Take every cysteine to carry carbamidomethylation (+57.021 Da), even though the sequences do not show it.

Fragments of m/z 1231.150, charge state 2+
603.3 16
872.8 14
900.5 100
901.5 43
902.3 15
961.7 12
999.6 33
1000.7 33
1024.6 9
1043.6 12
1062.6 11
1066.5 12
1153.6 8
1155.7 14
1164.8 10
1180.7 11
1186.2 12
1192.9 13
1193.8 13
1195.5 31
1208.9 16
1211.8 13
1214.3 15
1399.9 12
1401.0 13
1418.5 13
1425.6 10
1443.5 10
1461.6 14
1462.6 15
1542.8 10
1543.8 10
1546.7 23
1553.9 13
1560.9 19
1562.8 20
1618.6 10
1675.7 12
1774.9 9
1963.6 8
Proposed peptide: LGSEVTVVEFADTIVPSLDAEIR isolated at M+1
ID confidence: 90%
Mods: none; Formula: C109H178N26O38; Calculated mass: 2459.2795 Da; Explained intensity: 50%; Cleavages seen: 7 of 22; Neutral mass: 2460.285 Da (M+1 peak)
Interpreted peaks: 603.3 = y5 | 900.5 = y8 | 901.5 = y8 M+1 | 999.6 = y9 | 1043.6 = b10-H2O | 1399.9 = y13 | 1401.0 = y13 M+1 | 1461.6 = b14 | 1462.6 = b14 M+1 | 1542.8 = b15-H2O | 1543.8 = b15-H2O M+1 | 1546.7 = y14 | 1560.9 = b15 | 1675.7 = y15 | 1774.9 = y16

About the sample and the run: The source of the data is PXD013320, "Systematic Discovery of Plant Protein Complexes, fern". Biological source: Ceratopteris richardii. The sample: run type: fraction series; material: frond extract; extract: native extract, size exclusion chromatography. Proteolytic enzyme: trypsin. Acquired on Orbitrap Fusion. MS2 resolution: low (0.5 m/z tolerance).